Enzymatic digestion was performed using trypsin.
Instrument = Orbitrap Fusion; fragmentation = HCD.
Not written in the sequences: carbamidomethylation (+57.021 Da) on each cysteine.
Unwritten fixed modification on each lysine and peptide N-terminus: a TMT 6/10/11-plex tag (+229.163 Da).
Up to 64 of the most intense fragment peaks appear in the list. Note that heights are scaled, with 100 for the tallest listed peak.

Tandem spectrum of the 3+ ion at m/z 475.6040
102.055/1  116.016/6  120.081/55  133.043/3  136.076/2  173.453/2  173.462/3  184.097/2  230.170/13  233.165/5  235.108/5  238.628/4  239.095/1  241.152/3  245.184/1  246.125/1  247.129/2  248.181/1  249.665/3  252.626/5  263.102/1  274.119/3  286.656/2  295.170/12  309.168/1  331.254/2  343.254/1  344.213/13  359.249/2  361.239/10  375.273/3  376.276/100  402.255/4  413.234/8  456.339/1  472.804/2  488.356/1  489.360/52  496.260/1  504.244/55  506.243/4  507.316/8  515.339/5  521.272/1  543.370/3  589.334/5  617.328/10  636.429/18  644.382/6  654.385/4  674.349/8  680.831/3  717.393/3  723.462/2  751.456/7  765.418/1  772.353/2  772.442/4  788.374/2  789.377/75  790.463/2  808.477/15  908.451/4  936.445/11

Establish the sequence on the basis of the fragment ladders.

Precursor record: m/z 475.6040 | charge 3+ | neutral mass 1423.790 Da.

y series, read from the C-terminus, beginning at water plus a proton (19.018):
y1 376.276: +357.258 = K(+229.16)
y2 489.360: +113.084 = L/I
y3 636.429: +147.069 = F
y4 751.456: +115.027 = D
y5 808.477: +57.021 = G
Delta mass, final y ion to intact peptide (MH+): 616.32 = unidentified residues

From a start of one proton (1.007), the b ions read from the N-terminal end:
b1 344.213: +343.206 = N with the terminal +229.16
b2 504.244: +160.031 = C(+57.02)
b3 617.328: +113.084 = L/I
b4 674.349: +57.021 = G
b5 789.377: +115.028 = D
b6 936.445: +147.068 = F
Delta (MH+ - H2O - last b): 470.34 = a mass that would fit K(+229.16) + L/I

The peptide NCIGDFLK is the match, with a theoretical mass of 1423.790 Da. The mass differences alone cannot distinguish L from I.

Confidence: 0.99
Assignments: 376.276 y1, 489.360 y2, 245.184 y2^2+, 636.429 y3, 751.456 y4, 808.477 y5, 344.213 b1, 504.244 b2, 617.328 b3, 674.349 b4, 789.377 b5, 936.445 b6, 359.249 y1-NH3, 790.463 y5-H2O, 772.353 b5-NH3, 589.334 a3, 908.451 a6, 235.108 int. DF-CO, 263.102 int. DF, 120.081 F immonium, 133.043 C(cam) immonium, 230.170 intact tag